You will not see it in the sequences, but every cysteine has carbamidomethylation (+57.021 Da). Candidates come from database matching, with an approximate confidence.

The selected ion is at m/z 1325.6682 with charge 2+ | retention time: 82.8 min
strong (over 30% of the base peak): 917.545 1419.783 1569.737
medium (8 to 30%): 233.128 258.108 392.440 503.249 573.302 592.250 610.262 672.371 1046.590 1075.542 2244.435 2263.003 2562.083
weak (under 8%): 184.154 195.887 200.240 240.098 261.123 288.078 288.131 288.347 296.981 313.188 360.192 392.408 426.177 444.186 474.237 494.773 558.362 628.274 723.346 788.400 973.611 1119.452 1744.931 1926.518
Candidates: {"EQWTTIEDDIPYLEPYVNVVVK": "90%"}
Molecular formula: C123H184N26O39; Theoretical neutral mass: 2649.3214 Da; Precursor mass error: +0.2 ppm; Share of listed intensity explained: 61%; Bonds covered: 6 of 21; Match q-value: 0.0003; From protein: Cytochrome b-c1 complex subunit 7 (O01374); Organism: Schistosoma mansoni; Neutral mass: 2649.322 Da
Annotation: int PY-CO = 233.128, b2-H2O = 240.098, b2 = 258.108, int PY = 261.123, int VNV = 313.188, int PYV = 360.192, b3-H2O = 426.177, b3 = 444.186, int PYVN = 474.237, int PYLE = 503.249, y5 = 558.362, int PYVNV = 573.302, b5-H2O = 628.274, int PYVNVV = 672.371, y8 = 917.545, y9 = 1046.590, y12 = 1419.783, y15-H2O = 1744.931

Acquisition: The origin of the sample is Schistosoma mansoni. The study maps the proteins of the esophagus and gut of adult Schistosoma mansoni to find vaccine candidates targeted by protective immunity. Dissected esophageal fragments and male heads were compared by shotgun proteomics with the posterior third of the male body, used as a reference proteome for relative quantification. The sample: material: esophageal fragment; time: adult, 45 days after mouse infection. The digest was prepared with trypsin.